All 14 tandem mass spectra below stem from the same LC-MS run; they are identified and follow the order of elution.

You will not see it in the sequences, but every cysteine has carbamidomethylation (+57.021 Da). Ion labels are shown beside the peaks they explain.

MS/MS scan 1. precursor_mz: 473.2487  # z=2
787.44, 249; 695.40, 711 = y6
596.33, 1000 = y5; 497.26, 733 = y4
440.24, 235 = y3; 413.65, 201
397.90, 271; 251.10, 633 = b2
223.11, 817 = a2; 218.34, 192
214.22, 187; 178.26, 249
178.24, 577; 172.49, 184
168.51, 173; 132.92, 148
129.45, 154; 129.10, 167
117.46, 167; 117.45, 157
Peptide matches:
#1 SYVVGHQR | secure, 99%
Share of listed intensity explained: 57% | Bonds covered: 4 of 7 | Residues the ladder does not order: S1-Y2, H6-R8

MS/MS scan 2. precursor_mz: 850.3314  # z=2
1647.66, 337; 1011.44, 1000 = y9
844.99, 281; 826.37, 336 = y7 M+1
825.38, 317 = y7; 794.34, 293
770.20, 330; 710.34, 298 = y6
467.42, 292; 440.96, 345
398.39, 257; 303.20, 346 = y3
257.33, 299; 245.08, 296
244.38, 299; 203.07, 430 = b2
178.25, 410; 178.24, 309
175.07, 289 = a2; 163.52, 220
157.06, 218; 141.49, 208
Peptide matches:
#1 SDEDNQGEDEYDGVK | probable, 90%
Share of listed intensity explained: 41% | Bonds covered: 5 of 14 | Residues the ladder does not order: S1-D2, E3-Q6, G7-E8, E10-D12, G13-K15

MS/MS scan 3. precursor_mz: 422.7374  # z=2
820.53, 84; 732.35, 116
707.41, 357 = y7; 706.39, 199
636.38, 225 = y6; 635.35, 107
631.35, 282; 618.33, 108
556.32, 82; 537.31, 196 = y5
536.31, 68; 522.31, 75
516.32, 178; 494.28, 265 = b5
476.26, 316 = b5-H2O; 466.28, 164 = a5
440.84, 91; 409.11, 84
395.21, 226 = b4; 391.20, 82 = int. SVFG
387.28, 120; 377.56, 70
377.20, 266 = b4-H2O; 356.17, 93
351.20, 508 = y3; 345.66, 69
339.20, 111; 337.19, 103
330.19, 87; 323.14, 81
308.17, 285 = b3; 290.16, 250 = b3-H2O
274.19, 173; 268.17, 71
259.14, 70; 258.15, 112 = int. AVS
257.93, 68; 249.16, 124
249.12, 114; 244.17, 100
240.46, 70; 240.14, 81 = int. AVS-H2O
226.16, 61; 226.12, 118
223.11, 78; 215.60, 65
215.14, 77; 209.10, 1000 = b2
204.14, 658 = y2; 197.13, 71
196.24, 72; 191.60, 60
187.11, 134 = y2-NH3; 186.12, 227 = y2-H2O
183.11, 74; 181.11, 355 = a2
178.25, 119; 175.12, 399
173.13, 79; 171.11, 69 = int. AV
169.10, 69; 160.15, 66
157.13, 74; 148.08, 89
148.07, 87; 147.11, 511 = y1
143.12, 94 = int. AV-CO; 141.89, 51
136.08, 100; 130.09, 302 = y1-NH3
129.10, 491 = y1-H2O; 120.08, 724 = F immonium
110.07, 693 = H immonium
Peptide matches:
#1 HAVSVFGK | secure, 99%
Share of listed intensity explained: 64% | Bonds covered: 7 of 7 | Residues the ladder does not order: none

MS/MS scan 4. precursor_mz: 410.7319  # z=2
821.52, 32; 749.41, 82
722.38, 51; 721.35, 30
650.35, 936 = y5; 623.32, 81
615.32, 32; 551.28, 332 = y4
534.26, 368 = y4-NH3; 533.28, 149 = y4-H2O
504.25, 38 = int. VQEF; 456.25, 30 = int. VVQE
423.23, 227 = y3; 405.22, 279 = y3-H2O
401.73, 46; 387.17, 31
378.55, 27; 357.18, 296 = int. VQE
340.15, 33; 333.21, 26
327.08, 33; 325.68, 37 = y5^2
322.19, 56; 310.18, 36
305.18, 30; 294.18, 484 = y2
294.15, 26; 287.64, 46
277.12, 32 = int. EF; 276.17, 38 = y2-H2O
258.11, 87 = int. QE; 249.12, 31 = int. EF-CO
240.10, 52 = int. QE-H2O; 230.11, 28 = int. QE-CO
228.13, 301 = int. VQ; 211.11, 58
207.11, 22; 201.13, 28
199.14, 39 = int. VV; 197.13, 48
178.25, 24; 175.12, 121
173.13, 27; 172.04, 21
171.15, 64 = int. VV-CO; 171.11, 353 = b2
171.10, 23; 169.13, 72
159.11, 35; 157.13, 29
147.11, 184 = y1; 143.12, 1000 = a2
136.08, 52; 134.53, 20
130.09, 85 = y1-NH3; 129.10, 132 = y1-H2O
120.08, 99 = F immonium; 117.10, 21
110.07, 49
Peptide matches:
#1 AVVQEFK | secure, 99%
Share of listed intensity explained: 81% | Bonds covered: 5 of 6 | Residues the ladder does not order: A1-V2

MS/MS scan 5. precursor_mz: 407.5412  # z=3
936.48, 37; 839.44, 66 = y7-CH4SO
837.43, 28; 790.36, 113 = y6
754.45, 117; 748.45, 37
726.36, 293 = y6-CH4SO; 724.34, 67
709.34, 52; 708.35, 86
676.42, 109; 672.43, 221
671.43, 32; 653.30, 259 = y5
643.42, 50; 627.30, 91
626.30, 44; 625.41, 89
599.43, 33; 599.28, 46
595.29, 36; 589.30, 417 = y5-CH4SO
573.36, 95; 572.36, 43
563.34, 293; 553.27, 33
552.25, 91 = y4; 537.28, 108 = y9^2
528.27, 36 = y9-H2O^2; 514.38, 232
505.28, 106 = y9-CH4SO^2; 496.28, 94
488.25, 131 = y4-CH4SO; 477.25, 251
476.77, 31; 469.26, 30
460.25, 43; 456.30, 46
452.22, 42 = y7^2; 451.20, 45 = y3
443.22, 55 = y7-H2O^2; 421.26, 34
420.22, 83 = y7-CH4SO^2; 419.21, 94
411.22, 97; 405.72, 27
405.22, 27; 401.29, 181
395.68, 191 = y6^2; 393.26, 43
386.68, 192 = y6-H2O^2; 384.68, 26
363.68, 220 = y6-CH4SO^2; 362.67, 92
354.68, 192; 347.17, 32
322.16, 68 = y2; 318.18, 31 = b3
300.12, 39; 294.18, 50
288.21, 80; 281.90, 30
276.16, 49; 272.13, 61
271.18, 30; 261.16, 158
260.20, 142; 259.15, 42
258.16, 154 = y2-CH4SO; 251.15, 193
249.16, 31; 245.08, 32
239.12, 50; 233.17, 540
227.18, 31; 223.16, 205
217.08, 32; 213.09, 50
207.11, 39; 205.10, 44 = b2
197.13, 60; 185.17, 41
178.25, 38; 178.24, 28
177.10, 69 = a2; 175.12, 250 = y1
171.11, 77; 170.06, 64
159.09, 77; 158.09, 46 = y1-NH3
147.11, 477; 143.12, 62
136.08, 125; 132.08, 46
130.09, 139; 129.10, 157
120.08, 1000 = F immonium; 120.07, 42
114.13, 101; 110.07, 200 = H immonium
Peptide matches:
#1 FGLLHTTEM[Oxidation]R | secure, 99%
Share of listed intensity explained: 39% | Bonds covered: 9 of 9 | Residues the ladder does not order: none

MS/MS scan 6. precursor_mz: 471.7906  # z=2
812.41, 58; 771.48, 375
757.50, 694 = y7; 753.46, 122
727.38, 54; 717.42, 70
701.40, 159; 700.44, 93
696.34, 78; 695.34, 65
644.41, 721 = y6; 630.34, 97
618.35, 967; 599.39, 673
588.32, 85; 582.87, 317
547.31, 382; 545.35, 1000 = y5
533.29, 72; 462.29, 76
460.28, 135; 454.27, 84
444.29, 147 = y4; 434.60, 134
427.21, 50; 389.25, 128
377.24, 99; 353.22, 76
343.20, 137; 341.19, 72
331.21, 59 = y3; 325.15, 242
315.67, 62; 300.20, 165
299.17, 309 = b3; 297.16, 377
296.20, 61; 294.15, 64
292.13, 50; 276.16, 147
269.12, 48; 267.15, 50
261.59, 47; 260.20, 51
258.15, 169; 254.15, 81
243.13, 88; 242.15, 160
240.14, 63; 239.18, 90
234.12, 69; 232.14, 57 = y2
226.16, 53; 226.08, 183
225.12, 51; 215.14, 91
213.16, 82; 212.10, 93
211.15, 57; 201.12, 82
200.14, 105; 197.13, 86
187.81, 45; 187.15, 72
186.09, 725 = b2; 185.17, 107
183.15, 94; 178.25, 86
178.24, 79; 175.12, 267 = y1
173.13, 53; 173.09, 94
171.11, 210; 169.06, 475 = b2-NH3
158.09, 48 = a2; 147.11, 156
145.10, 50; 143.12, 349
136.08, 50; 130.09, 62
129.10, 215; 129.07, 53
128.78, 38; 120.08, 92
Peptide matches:
#1 GQLVTIVGR | secure, 99%
Share of listed intensity explained: 32% | Bonds covered: 7 of 8 | Residues the ladder does not order: G1-Q2

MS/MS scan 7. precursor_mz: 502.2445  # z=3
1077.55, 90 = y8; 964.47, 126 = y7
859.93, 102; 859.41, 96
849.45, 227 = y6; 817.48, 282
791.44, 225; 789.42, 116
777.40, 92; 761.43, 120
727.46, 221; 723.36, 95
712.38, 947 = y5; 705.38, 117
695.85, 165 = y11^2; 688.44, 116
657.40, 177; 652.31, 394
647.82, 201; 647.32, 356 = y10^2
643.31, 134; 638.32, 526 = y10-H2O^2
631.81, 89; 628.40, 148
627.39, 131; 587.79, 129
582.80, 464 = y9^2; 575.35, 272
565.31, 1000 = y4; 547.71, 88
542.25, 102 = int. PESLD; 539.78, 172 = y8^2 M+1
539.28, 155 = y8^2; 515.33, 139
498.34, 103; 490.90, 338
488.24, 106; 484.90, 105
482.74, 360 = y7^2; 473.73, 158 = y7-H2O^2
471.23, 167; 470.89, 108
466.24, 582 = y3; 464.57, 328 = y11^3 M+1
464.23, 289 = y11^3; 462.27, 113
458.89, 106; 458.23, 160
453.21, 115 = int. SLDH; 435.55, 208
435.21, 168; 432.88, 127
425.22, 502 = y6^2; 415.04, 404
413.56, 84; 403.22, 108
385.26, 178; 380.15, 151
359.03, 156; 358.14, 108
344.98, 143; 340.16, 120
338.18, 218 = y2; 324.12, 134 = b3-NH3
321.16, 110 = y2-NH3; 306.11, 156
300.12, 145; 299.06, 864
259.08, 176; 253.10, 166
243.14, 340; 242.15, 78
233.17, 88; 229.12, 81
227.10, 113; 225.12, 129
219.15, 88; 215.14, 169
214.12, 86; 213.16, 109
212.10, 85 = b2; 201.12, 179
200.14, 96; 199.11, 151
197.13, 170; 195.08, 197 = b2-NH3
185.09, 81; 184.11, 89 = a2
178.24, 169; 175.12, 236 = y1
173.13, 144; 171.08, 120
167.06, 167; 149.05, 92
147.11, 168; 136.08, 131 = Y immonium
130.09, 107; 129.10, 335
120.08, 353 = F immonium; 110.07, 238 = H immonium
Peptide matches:
#1 NPESLDHFVQYR | secure, 99%
Share of listed intensity explained: 42% | Bonds covered: 11 of 11 | Residues the ladder does not order: none

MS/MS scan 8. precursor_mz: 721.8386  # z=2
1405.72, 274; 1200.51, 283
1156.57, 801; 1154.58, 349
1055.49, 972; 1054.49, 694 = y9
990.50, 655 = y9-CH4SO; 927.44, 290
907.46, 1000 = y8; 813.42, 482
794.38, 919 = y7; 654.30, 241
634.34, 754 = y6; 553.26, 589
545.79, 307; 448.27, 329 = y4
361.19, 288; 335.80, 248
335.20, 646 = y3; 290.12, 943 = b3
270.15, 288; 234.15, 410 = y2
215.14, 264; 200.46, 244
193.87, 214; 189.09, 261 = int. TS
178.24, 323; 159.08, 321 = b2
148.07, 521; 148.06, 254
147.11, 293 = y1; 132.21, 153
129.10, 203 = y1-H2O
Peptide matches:
#1 TGMVM[Oxidation]LCGEITSK | secure, 99%
Share of listed intensity explained: 50% | Bonds covered: 10 of 12 | Residues the ladder does not order: T1-G2, G8-E9

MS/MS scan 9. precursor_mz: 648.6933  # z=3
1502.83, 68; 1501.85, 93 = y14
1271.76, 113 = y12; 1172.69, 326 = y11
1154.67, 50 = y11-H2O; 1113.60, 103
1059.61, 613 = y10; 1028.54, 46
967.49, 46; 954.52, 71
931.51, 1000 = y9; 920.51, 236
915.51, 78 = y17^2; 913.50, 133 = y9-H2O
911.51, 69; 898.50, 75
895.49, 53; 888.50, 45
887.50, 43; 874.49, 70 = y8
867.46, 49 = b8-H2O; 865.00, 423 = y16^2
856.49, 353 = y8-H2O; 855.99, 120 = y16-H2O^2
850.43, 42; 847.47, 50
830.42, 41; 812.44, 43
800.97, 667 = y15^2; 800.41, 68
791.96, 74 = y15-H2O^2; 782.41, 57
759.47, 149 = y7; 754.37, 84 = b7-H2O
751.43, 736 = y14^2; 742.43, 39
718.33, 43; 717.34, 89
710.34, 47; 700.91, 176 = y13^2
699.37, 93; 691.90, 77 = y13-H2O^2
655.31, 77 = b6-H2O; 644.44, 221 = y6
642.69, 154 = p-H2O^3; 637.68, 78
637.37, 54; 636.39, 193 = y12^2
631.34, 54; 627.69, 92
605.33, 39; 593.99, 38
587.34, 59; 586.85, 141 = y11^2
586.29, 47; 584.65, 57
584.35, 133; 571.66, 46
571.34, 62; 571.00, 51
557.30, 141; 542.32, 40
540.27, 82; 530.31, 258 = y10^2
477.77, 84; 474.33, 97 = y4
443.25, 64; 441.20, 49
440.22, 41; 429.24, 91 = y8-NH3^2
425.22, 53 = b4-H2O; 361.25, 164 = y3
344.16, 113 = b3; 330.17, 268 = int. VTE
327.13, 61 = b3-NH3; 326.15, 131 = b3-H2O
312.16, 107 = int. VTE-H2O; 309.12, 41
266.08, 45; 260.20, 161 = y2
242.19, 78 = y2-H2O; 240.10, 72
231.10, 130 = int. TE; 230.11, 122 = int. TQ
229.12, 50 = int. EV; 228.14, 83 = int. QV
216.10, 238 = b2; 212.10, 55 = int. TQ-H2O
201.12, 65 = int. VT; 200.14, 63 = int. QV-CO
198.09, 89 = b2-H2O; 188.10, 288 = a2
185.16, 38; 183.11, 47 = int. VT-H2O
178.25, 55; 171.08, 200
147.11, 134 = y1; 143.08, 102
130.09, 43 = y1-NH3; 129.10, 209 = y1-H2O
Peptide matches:
#1 NTQVTEVIKGDDGLLTIK | secure, 99%
Share of listed intensity explained: 74% | Bonds covered: 16 of 17 | Residues the ladder does not order: G13-L14

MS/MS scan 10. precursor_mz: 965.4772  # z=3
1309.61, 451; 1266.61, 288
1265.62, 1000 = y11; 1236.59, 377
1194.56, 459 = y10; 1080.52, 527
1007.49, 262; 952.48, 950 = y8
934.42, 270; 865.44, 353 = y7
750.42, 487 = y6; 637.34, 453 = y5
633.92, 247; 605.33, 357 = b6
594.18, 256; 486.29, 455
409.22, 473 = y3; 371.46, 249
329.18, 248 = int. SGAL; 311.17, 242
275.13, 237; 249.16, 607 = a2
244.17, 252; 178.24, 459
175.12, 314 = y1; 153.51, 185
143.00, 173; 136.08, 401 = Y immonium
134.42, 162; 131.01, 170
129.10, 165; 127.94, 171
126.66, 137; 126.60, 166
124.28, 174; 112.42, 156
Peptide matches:
#1 IYSGALLIDHASDSSVANQSDIEVAYR | probable, 90%
Share of listed intensity explained: 49% | Bonds covered: 9 of 26 | Residues the ladder does not order: I1-L6, L7-V16, N18-Q19, E23-V24, A25-Y26

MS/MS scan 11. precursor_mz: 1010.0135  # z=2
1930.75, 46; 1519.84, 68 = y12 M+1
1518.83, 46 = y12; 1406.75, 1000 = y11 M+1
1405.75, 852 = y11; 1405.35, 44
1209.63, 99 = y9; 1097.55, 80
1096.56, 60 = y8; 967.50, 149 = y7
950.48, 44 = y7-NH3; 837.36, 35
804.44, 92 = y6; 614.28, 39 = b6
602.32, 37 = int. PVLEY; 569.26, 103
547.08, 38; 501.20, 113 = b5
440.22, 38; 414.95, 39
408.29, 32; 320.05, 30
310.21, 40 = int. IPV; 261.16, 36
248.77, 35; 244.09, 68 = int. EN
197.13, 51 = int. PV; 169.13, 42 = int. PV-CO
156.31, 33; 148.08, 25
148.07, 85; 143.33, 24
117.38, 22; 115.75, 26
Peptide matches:
#1 GAENEIPVLEYPLQQYR | probable, 90%
Share of listed intensity explained: 78% | Bonds covered: 6 of 16 | Residues the ladder does not order: G1-E5, P7-V8, P12-R17

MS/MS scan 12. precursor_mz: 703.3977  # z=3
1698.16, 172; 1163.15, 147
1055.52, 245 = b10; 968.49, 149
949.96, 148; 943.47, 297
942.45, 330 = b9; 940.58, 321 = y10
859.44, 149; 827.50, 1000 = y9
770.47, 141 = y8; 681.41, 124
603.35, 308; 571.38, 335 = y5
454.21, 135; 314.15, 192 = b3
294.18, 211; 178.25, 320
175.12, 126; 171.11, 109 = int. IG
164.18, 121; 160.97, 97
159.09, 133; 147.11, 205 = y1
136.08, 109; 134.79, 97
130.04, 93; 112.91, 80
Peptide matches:
#1 NAQMAESPLLLIGGAAPTLLK | probable, 90%
Share of listed intensity explained: 49% | Bonds covered: 8 of 20 | Residues the ladder does not order: N1-Q3, M4-L9, G14-A16, P17-L20

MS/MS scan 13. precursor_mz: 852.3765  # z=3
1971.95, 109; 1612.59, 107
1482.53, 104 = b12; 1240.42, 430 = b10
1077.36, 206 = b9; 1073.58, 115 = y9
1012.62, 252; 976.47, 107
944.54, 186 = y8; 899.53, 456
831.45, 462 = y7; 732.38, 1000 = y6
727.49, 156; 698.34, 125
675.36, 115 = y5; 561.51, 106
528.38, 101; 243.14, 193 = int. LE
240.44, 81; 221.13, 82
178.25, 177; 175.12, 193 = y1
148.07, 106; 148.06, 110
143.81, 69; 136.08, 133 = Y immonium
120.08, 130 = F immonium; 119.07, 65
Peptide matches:
#1 DACFEHSDDYLEELVGSNWLR | probable, 90%
Share of listed intensity explained: 60% | Bonds covered: 8 of 20 | Residues the ladder does not order: D1-D9, L11-E12, S17-L20

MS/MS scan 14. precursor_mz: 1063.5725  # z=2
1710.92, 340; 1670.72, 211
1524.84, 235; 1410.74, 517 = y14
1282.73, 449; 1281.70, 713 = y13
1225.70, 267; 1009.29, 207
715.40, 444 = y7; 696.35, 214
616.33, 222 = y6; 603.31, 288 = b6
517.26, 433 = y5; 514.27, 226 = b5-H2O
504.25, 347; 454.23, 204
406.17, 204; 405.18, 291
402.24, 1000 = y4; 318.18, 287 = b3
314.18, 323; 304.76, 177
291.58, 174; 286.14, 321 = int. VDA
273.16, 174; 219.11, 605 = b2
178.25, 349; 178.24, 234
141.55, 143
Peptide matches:
#1 FAVVDAIEGPVEAIVVDPTGK | probable, 90%
Share of listed intensity explained: 53% | Bonds covered: 9 of 20 | Residues the ladder does not order: F1-A2, V4-A6, G9-I14, P18-K21

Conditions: Origin (species): Caenorhabditis elegans. The study asks how two protective Pseudomonas isolates from the natural C. elegans microbiota change the host proteome. Wild-type worms were raised on peptone-free medium plates with lawns of P. lurida MYb11, P. fluorescens MYb115 or the control E. coli OP50, and were harvested as young adults, with four biological replicates per diet. About 1,500 worms per replicate were lysed with SDS/guanidinium buffer, sonicated with glass beads, reduced, alkylated and digested by SP3. Label-free DDA HCD nanoLC-MS/MS used a 2 h gradient on a 50 cm C18 column with an Orbitrap Fusion Lumos. Sample details: material: whole body; genotype: wild type; treatment: Pseudomonas lurida MYb11; time: 12 h post L4 (young adult); medium: peptone-free medium plates. The digestion used trypsin. Acquisition details: instrument Orbitrap Fusion Lumos, fragmentation HCD.